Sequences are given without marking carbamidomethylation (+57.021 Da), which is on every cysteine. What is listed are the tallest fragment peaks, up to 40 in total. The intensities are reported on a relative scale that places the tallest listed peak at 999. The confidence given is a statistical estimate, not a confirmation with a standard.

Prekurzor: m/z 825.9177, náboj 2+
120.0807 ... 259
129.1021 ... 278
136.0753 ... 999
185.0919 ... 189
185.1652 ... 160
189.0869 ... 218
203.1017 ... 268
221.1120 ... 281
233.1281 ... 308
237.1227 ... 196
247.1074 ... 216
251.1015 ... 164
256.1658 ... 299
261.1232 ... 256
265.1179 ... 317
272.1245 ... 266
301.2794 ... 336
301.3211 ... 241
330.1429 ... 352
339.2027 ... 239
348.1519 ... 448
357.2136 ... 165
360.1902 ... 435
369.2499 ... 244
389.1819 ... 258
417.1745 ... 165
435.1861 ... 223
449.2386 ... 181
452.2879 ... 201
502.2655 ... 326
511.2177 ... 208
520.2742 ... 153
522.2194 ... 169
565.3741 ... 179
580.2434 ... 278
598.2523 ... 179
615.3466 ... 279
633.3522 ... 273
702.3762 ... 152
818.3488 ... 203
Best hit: YTIAALLSPYSYSTT 90%
Formula: C77H115N15O25; Share of listed intensity explained: 59%; Backbone bonds with an ion: 6 of 14; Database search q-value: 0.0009
Fragment ions: imm. Y 136.0753, y2-H2O 203.1017, y2 221.1120, a2 237.1227, b2-H2O 247.1074, int. IAA 256.1658, b2 265.1179, int. SPY-H2O 330.1429, int. SPY 348.1519, int. TIAA 357.2136, b3-H2O 360.1902, int. IAAL 369.2499, int. SPYS 435.1861, b4 449.2386, b5-H2O 502.2655, int. PYSY 511.2177, b5 520.2742, int. PYSYS 598.2523, b6-H2O 615.3466, b6 633.3522, y7 818.3488

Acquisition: The sample analysed here came from Homo sapiens. Peptides were generated by digestion with trypsin. Fragmentation technique: HCD.